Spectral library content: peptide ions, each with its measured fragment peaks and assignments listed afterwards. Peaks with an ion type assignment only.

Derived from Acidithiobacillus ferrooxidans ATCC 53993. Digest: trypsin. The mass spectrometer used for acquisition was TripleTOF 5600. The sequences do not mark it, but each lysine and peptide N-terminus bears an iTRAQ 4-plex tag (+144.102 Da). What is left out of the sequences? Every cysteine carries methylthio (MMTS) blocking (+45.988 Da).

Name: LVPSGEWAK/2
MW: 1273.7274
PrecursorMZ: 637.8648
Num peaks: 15
145.109 26 intact tag
230.199 16 a1
258.194 44 b1
291.216 28 y1
329.262 9 a2
357.258 18 b2
362.251 24 y2
531.311 8 y3-NH3
548.331 18 y3
677.372 6 y4
734.393 11 y5
821.430 20 y6
900.455 12 y7-H2O
918.474 100 y7
1017.532 22 y8
Certainty: 0.99

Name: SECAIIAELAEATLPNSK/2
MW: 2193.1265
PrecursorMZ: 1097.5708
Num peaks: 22
291.216 17 y1
378.238 18 y2
510.191 21 b3
571.321 10 y4-H2O
572.315 16 y4-NH3
581.213 65 b4
589.336 100 y4
666.307 23 a5
694.296 59 b5
702.425 19 y5
803.465 21 y6
807.382 40 b6
874.492 22 y7
878.415 16 b7
1003.556 19 y8
1007.457 32 b8
1074.573 18 y9
1120.534 17 b9
1187.674 10 y10
1191.582 14 b10
1474.713 9 b13-H2O
1500.856 12 y13
Certainty: 0.99

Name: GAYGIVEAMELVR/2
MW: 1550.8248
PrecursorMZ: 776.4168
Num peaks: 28
136.076 5 immonium Y
174.135 6 a1
175.120 18 y1
202.128 14 b1
245.177 25 a2
273.168 36 b2
332.127 11 int. EAM
387.272 9 y3
408.233 47 a3
436.233 31 b3
445.213 6 int. AMEL
493.252 77 b4
606.333 47 b5
647.361 10 y5
701.377 6 y6-NH3
705.411 19 b6
718.393 36 y6
834.455 21 b7
847.433 42 y7
905.484 19 b8
946.507 57 y8
1036.505 6 b9
1059.589 28 y9
1116.609 67 y10
1165.575 8 b10
1279.688 41 y11
1350.729 27 y12
1551.832 100 prec
Certainty: 0.99

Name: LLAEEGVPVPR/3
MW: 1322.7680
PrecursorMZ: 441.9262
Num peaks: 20
102.056 15 immonium E
145.109 61 intact tag
158.093 14 y1-NH3
175.120 31 y1
197.129 14 int. VP
230.201 26 a1
255.145 100 y2-NH3
258.193 59 b1
272.171 97 y2
354.211 11 y3-NH3
371.276 67 b2
414.324 12 a3
451.260 6 y4-NH3
468.294 10 y4
543.359 17 a4
571.359 83 b4
624.382 11 y6
700.404 27 b5
757.425 50 b6
935.523 7 b8-H2O
Certainty: 0.99

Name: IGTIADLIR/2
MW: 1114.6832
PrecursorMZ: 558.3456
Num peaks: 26
145.109 28 intact tag
175.118 19 y1
230.199 6 a1
254.151 9 int. GTI-H2O
258.194 11 b1
271.177 12 y2-NH3
272.162 13 int. GTI
288.198 6 y2
343.199 7 int. GTIA
388.266 7 a3
398.254 17 b3-H2O
401.286 53 y3
416.261 12 b3
501.351 5 a4
511.336 7 b4-H2O
516.307 9 y4
529.346 13 b4
587.351 15 y5
600.380 10 b5
700.430 15 y6
715.414 45 b6
801.487 9 y7
828.501 12 b7
840.501 5 y8-H2O
841.487 8 y8-NH3
858.505 100 y8
Certainty: 0.99

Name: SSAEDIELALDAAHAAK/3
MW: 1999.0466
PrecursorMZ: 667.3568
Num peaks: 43
102.055 4 immonium E
110.071 13 immonium H
145.110 5 intact tag
181.108 2 int. AH-CO
204.147 2 a1
209.104 5 int. AH
229.120 3 int. DI
232.143 6 b1
243.135 2 int. IE
245.078 3 int. ED
280.140 7 int. AAH
291.217 24 y1
300.156 6 int. ALD
316.113 3 int. AED
319.173 5 b2
351.181 3 int. AAHA
358.162 3 int. EDI
362.252 40 y2
390.210 12 b3
433.290 46 y3
491.256 3 a4
519.253 19 b4
570.349 8 y4
616.270 5 b5-H2O
634.280 100 b5
641.385 11 y5
712.424 9 y6
719.368 5 a6
729.356 2 b6-H2O
747.363 36 b6
827.441 14 y7
848.412 5 a7
858.402 5 b7-H2O
876.407 4 b7
940.535 8 y8
971.493 2 b8-H2O
989.493 15 b8
1011.583 8 y9
1042.509 2 b9-H2O
1060.531 10 b9
1124.663 3 y10
1253.686 2 y11
1288.649 4 b11
Certainty: 0.99